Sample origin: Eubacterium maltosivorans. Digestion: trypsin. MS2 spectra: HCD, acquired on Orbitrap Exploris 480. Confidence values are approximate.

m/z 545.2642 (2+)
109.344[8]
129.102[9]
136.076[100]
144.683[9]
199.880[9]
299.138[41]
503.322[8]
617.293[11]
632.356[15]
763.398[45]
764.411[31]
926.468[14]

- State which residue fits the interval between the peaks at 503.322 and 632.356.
  The gap amounts to 129.034; the matching residue is glutamate (E) at residue mass 129.043.

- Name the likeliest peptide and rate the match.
  YYMEDKIK (0.90)

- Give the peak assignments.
  y1-H2O at 129.102, immonium Y at 136.076, a2 at 299.138, y4 at 503.322, y5 at 632.356, y6 at 763.398, y7 at 926.468